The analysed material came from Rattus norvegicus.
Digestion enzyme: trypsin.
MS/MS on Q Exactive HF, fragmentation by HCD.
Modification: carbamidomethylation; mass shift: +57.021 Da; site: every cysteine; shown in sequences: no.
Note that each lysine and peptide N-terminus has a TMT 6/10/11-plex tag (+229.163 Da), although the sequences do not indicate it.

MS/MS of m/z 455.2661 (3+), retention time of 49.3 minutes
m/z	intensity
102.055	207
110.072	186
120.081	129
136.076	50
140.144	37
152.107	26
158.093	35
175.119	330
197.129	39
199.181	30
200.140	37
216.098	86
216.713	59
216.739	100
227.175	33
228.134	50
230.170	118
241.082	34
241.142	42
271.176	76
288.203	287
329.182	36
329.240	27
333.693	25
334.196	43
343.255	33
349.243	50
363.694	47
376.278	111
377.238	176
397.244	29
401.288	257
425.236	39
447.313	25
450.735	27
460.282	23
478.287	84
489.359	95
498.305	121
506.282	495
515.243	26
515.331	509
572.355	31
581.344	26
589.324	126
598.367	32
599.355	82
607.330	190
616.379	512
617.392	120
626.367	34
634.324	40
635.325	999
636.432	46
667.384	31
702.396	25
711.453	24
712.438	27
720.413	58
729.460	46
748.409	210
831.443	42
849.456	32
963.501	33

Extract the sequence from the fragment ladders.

Converting the precursor at m/z 455.2661 (3+) to neutral mass gives 1362.776 Da.

y series, reading in from the C-terminus, initial value water plus a proton (19.018):
y1 175.119: +156.101 = R
y2 288.203: +113.084 = L/I
y3 401.288: +113.085 = L/I
y4 515.331: +114.043 = N
y5 616.379: +101.048 = T
y6 729.460: +113.081 = L/I
Step from the last y ion to MH+: 634.32 = residues not identified by this step

b ions: N-terminus first, starting mass one proton (1.007):
b1 377.238: +376.231 = F with the terminal +229.16
b2 506.282: +129.044 = E
b3 635.325: +129.043 = E
b4 748.409: +113.084 = L/I
b5 849.456: +101.047 = T
b6 963.501: +114.045 = N
Beyond the last b ion, up to the whole peptide (MH+, less water): 382.27 = residues not identified by this step

It matches FEELTNLIR, which is 1362.771 Da by calculation. These steps cannot tell L from I.

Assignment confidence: 99%
Fragment matches: 102.055 = immonium E, 120.081 = immonium F, 158.093 = y(1)-NH3, 175.119 = y(1), 199.181 = internal LI-CO, 200.140 = internal NL-CO, 216.098 = internal TN, 227.175 = internal LI, 228.134 = internal NL, 230.170 = cleaved tag, 271.176 = y(2)-NH3, 288.203 = y(2), 329.182 = internal LTN, 349.243 = a(1), 377.238 = b(1), 401.288 = y(3), 478.287 = a(2), 498.305 = y(4)-NH3, 506.282 = b(2), 515.331 = y(4), 598.367 = y(5)-H2O, 599.355 = y(5)-NH3, 607.330 = a(3), 616.379 = y(5), 635.325 = b(3), 711.453 = y(6)-H2O, 712.438 = y(6)-NH3, 720.413 = a(4), 729.460 = y(6), 748.409 = b(4), 831.443 = b(5)-H2O, 849.456 = b(5), 963.501 = b(6)